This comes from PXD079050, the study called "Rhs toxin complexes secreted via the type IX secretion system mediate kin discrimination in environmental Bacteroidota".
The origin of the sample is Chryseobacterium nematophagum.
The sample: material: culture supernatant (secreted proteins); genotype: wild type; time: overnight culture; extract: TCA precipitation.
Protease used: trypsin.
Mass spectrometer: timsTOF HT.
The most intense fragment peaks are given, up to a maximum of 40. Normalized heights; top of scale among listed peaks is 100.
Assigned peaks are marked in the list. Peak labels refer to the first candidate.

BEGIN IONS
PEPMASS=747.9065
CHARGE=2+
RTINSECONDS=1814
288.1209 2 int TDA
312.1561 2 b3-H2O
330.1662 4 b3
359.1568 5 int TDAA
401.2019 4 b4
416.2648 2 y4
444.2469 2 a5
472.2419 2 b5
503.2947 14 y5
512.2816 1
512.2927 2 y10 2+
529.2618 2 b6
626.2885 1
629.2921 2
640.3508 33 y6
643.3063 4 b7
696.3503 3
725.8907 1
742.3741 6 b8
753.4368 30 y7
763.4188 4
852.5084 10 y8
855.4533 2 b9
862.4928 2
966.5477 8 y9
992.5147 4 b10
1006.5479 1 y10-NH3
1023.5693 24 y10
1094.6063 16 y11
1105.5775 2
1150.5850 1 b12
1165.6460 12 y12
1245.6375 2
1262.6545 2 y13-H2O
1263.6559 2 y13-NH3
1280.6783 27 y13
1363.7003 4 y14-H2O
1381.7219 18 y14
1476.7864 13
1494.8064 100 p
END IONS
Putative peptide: ITDAAGNVIHSAVAR - 99%
Calculated mass: 1493.7950 Da; Error: +2.3 ppm; Share of listed intensity explained: 92%; Backbone bonds with an ion: 12 of 14; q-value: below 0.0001; Precursor neutral mass: 1493.798 Da